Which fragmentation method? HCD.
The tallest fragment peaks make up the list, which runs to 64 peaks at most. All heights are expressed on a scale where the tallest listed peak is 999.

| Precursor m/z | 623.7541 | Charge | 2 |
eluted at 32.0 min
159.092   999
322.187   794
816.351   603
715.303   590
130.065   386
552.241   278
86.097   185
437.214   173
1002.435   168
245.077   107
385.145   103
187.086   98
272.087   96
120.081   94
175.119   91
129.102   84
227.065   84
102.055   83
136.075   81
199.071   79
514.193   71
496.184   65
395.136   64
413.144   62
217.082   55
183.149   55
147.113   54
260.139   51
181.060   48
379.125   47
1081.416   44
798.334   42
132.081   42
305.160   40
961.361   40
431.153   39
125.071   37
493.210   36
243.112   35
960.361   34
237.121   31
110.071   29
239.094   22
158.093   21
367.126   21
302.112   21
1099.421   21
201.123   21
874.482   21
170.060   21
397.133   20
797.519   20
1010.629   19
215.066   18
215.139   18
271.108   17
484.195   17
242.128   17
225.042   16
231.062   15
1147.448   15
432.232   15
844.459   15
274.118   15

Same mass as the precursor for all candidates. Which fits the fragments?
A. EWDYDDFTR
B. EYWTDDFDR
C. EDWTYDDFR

Option: C; peptide: EDWTYDDFR.

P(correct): 99%
Annotated peaks:
ion	m/z
imm. W	159.092
y2	322.187
y6	816.351
y5	715.303
y4	552.241
y3	437.214
y7	1002.435
b2	245.077
imm. F	120.081
y1	175.119
b2-H2O	227.065
a1	102.055
imm. Y	136.075
b4-H2O	514.193
b3-H2O	413.144
a2	217.082
y6-H2O	798.334
y2-NH3	305.160
b3	431.153
y7-NH3²⁺	493.210
y1-NH3	158.093
int. DW	302.112
int. DD	231.062
int. DW-CO	274.118